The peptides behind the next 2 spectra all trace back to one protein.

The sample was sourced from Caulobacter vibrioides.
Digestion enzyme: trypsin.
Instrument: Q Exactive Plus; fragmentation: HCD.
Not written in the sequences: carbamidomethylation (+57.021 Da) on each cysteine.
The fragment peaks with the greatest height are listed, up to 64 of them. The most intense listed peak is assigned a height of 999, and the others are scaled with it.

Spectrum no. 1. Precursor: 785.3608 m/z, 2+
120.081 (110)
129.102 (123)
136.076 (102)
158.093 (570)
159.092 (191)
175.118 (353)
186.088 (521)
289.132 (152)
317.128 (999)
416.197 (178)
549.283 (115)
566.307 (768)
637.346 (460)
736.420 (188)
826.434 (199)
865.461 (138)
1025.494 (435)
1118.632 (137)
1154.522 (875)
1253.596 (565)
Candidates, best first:
  NAMVECEVAPFFR (high, 99%)
Peak annotations: 317.13 (b3), 1154.52 (y9), 566.31 (y4), 158.09 (a2), 1253.60 (y10), 186.09 (b2), 637.35 (y5), 1025.49 (y8), 175.12 (y1), 736.42 (y6), 416.20 (b4), 289.13 (a3), 865.46 (y7), 549.28 (y4-NH3), 120.08 (immonium F)

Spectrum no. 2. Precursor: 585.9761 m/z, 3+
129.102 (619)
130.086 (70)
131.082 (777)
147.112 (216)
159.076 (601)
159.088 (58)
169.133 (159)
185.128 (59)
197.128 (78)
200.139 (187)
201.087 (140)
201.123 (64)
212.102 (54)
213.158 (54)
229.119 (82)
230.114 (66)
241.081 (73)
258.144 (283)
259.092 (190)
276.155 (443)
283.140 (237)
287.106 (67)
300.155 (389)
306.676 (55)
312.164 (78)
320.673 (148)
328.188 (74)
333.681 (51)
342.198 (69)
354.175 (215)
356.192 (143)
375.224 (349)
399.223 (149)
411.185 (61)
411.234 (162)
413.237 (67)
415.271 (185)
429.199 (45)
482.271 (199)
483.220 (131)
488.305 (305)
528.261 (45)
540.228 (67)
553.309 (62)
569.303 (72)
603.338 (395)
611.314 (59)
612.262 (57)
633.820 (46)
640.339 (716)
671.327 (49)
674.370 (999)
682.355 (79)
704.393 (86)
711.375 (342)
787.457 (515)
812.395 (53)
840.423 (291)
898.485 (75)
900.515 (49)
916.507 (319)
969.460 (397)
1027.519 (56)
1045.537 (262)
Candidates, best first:
  SAAKPNAAEELADLVEK (high, 99%)
Peak annotations: 674.37 (y6), 131.08 (a2), 640.34 (b7), 129.10 (y1-H2O), 159.08 (b2), 787.46 (y7), 276.16 (y2), 969.46 (b10), 603.34 (y5), 300.16 (internal-LAD), 375.22 (y3), 711.38 (b8), 916.51 (y8), 488.31 (y4), 840.42 (b9), 258.14 (y2-H2O), 1045.54 (y9), 283.14 (internal-PNA), 147.11 (y1), 354.18 (internal-PNAA), 259.09 (internal-EE), 200.14 (internal-AK), 411.23 (internal-AKPN), 399.22 (internal-ADLV), 320.67 (b7++), 356.19 (b8++), 201.09 (internal-AE), 483.22 (internal-PNAAE), 229.12 (internal-DL), 312.16 (b7-NH3++), 898.49 (y8-H2O), 328.19 (internal-DLV), 241.08 (internal-EE-H2O), 569.30 (b6), 130.09 (y1-NH3), 413.24 (internal-LADL), 230.11 (b3), 201.12 (internal-DL-CO), 185.13 (internal-LA), 612.26 (internal-PNAAEE), 1027.52 (y9-H2O), 213.16 (internal-LV), 212.10 (b3-H2O), 429.20 (internal-ELAD)

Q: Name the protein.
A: UDP-N-acetylglucosamine--N-acetylmuramyl-(pentapeptide) pyrophosphoryl-undecaprenol N-acetylglucosamine transferase (murG, B8H091).

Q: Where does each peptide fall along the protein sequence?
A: NAMVECEVAPFFR (237-249), SAAKPNAAEELADLVEK (342-358).

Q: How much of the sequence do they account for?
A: The sequence coverage is 30 of 361 residues, equal to 8%.